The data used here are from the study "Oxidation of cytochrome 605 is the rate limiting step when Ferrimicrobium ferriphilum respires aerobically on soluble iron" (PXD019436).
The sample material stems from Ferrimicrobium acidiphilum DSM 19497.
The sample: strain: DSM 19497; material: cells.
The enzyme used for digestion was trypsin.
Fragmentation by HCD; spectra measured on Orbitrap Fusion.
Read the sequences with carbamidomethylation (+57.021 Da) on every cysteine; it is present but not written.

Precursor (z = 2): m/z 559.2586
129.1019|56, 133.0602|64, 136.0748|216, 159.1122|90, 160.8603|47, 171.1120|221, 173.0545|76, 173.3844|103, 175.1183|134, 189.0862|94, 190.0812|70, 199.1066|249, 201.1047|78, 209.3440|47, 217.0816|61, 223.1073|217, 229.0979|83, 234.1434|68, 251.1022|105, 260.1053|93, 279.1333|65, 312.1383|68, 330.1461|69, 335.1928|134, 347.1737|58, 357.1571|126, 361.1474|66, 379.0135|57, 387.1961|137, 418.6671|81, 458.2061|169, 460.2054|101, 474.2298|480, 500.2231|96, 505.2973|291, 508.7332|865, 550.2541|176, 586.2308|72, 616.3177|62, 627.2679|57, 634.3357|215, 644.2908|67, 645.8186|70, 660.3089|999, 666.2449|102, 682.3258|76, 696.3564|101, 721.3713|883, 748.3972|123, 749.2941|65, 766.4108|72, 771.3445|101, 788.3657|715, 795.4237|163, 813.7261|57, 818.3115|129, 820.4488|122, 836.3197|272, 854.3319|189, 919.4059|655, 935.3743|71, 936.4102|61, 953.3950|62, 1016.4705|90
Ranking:
  TPMQWSPDR - 99%
Chemical formula: C48H72N14O15S
Monoisotopic mass: 1116.5022 Da
Explained intensity: 53%
Bond coverage: 7 of 8
Source protein: maltose alpha-D-glucosyltransferase (treS, A0A0D8FYM6)
Taxon: Ferrimicrobium acidiphilum
Neutral mass: 1116.503 Da
Fragment assignments: 171.1120: a2 | 175.1183: y1 | 199.1066: b2 | 201.1047: internal PM-CO | 229.0979: internal PM | 260.1053: internal MQ | 312.1383: b3-H2O | 330.1461: b3 | 357.1571: internal PMQ | 387.1961: y3 | 458.2061: b4 | 460.2054: y7++ | 474.2298: y4 | 500.2231: y8-NH3++ | 508.7332: y8++ | 550.2541: precursor-H2O++ | 644.2908: b5 | 660.3089: y5 | 771.3445: y6-NH3 | 788.3657: y6 | 919.4059: y7 | 1016.4705: y8